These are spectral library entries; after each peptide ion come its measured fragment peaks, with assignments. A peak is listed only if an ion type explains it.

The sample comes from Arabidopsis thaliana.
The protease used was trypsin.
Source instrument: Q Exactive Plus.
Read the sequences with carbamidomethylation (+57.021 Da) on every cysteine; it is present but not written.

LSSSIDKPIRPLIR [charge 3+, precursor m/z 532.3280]
741.4384, int 100 = y13^2
697.9296, int 89 = y12^2
496.8405, int 84 = y8^2
173.1272, int 72 = a2
175.1192, int 62 = y1
201.1221, int 54 = b2
654.4116, int 38 = y11^2
554.3519, int 28 = y9^2
183.1119, int 27 = b2-18
610.8954, int 17 = y10^2
498.3359, int 13 = y4
270.1429, int 13 = b3-18
432.7916, int 12 = y7^2
229.1177, int 11 = internal-ID
465.6205, int 11 = y12^3
732.9314, int 11 = y13-17^2
357.1768, int 11 = b4-18
158.0911, int 10 = y1-17
847.5433, int 10 = y7-17
112.0876, int 10 = immonium R-17
P(correct): 99%

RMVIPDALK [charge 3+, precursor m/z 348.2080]
387.2133, int 100 = b3
359.2237, int 57 = a3
284.1242, int 53 = internal-PDA
543.3163, int 45 = y5
213.0863, int 28 = internal-PD
147.1122, int 28 = y1
288.1507, int 22 = b2
129.1026, int 20 = y1-18
472.3051, int 19 = a4
130.0864, int 17 = y1-17
331.2336, int 17 = y3
369.2112, int 15 = b3-18
446.2598, int 15 = y4
500.2947, int 14 = b4
260.1961, int 13 = y2
260.1547, int 8 = a2
272.1582, int 6 = y5^2
185.0919, int 5 = internal-PD-28
187.0717, int 4 = internal-DA
157.1326, int 3 = internal-AL-28
271.1229, int 3 = b2-17
185.1287, int 1 = internal-AL
342.1971, int 1 = p-18^3
112.0876, int 1 = immonium R-17
525.3008, int 1 = y5-18
P(correct): 99%

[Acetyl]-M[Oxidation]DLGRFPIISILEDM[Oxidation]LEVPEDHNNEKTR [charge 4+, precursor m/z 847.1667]
120.0802, int 100 = immonium F
988.4965, int 58 = b8
1239.5833, int 58 = y10
190.0534, int 54 = b1
175.1189, int 39 = y1
201.1212, int 36 = internal-IS
778.3601, int 28 = b6
1171.6046, int 28 = b10-17
898.4528, int 25 = y7
1188.5966, int 25 = b10
620.2833, int 25 = y10^2
173.1269, int 24 = internal-IS-28
1101.5648, int 23 = b9
215.1394, int 20 = internal-LE-28
211.1430, int 20 = internal-PI
183.1491, int 20 = internal-PI-28
305.0819, int 20 = b2
631.2860, int 16 = b5
183.1115, int 15 = internal-IS-18
585.8010, int 15 = b10-18^2
921.9228, int 15 = y15^2
199.1798, int 15 = internal-II-28
1042.9734, int 9 = y17^2
1301.6869, int 9 = b11
227.1761, int 8 = internal-II
276.1629, int 8 = y2
229.1179, int 8 = internal-DL
243.1320, int 8 = internal-LE
986.4326, int 8 = y16^2
376.1509, int 8 = internal-DM[Oxidation]L
197.1266, int 8 = internal-VP
227.1014, int 8 = internal-PE
1143.0332, int 8 = y19^2
390.1705, int 8 = a3
418.1581, int 7 = b3
169.1328, int 7 = internal-VP-28
P(correct): 99%

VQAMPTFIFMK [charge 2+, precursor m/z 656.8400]
228.1338, int 100 = b2
299.1689, int 94 = b3
883.4722, int 60 = y7
120.0798, int 52 = immonium F
1085.5481, int 40 = y9
211.1048, int 32 = b2-17
129.1021, int 32 = y1-18
425.2206, int 24 = y3
147.1115, int 19 = y1
171.1109, int 17 = internal-PT-28
1014.4993, int 14 = y8
346.1760, int 12 = internal-PTF
538.3041, int 10 = y4
130.0857, int 10 = y1-17
200.1374, int 9 = a2
282.1447, int 9 = b3-17
199.1053, int 9 = internal-PT
328.1621, int 9 = internal-PTF-18
278.1488, int 8 = y2
685.3672, int 7 = y5
200.1022, int 7 = internal-QA
442.2335, int 6 = y7^2
101.0704, int 6 = immonium Q
607.3005, int 6 = y10^2
261.1570, int 5 = internal-FI
104.0524, int 5 = immonium M
331.1400, int 5 = internal-QAM
786.4140, int 5 = y6
598.3020, int 5 = y10-18^2
P(correct): 99%

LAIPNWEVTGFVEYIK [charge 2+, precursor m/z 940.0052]
212.1010, int 100 = internal-PN
956.5118, int 61 = y8
185.1283, int 60 = b2
1055.5837, int 40 = y9
1581.7938, int 38 = y13
527.2239, int 37 = internal-PNWE
1184.6074, int 37 = y10
136.0754, int 36 = immonium Y
855.4646, int 35 = y7
398.1809, int 32 = internal-PNW
1370.7004, int 31 = y11
791.3992, int 27 = y13^2
147.1119, int 20 = y1
626.2922, int 19 = internal-PNWEV
552.3082, int 17 = y4
423.2577, int 16 = y3
157.1342, int 15 = a2
129.1024, int 14 = y1-18
120.0813, int 14 = immonium F
184.1075, int 13 = internal-PN-28
260.1960, int 13 = y2
1484.7474, int 12 = y12
651.3752, int 10 = y5
159.0912, int 10 = immonium W
130.0861, int 9 = y1-17
727.3375, int 7 = internal-PNWEVT
298.2093, int 7 = b3
798.4388, int 6 = y6
301.1311, int 6 = internal-NW
782.8934, int 6 = y13-17^2
273.1328, int 6 = internal-NW-28
847.9388, int 6 = y14^2
415.1973, int 6 = internal-WEV
201.1219, int 5 = internal-VT
430.1714, int 5 = internal-NWE
102.0550, int 5 = immonium E
P(correct): 99%